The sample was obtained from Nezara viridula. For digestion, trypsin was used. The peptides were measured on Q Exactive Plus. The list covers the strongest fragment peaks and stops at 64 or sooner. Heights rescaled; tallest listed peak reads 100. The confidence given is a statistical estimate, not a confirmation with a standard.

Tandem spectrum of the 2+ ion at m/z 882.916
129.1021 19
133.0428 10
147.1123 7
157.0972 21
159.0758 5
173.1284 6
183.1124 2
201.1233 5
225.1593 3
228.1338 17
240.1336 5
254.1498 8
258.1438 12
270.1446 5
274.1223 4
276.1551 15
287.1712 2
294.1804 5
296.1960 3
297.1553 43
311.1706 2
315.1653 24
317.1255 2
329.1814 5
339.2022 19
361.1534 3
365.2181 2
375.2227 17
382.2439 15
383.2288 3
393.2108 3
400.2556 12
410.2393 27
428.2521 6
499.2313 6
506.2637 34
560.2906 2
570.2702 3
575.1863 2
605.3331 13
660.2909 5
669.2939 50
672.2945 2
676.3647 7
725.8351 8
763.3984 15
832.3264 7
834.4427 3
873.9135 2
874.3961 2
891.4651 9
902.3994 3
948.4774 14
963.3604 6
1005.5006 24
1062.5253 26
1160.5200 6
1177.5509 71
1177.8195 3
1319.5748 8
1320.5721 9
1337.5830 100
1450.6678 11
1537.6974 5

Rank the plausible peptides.
GVASIC[Carbamidomethyl]N[Deamidated]GGGGASAVMVEK
ID confidence: 0.99

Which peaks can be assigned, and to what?
1337.5830 = y_14; 1177.5509 = y_13; 669.2939 = y_14 2+; 297.1553 = b_4-H2O; 506.2637 = y_4; 410.2393 = b_5-H2O; 1062.5253 = y_12; 315.1653 = b_4; 1005.5006 = y_11; 157.0972 = b_2; 129.1021 = a_2; 375.2227 = y_3; 228.1338 = b_3; 276.1551 = y_2; 763.3984 = y_7; 948.4774 = y_10; 605.3331 = y_5; 400.2556 = a_5; 258.1438 = y_2-H2O; 1450.6678 = y_15; 133.0428 = immonium C(cam); 1320.5721 = y_14-H2O M+1; 891.4651 = y_9; 725.8351 = y_15 2+; 1319.5748 = y_14-H2O; 676.3647 = y_6; 147.1123 = y_1; 173.1284 = SI-CO internal; 428.2521 = b_5; 159.0758 = AS internal; 1537.6974 = y_16; 201.1233 = SI internal; 660.2909 = y_14-H2O 2+; 329.1814 = ASAV internal; 274.1223 = IC[Carbamidomethyl] internal; 834.4427 = y_8; 570.2702 = b_6-H2O; 361.1534 = SIC[Carbamidomethyl] internal; 287.1712 = a_4; 873.9135 = precursor-H2O 2+; 874.3961 = precursor-NH3 2+; 183.1124 = SI-H2O internal

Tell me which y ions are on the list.
y1, y2, y3, y4, y5, y6, y7, y8, y9, y10, y11, y12, y13, y14, y15 and y16.

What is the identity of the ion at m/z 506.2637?
Ion: y_4. m/z: 506.2637. Corresponds to the last 4 residues (MVEK), charge 1+.

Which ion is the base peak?
Peak at m/z 1337.5830, assigned y_14: the last 14 residues (CNGGGGASAVMVEK), charge 1+.

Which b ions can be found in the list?
b2, b3, b4 and b5.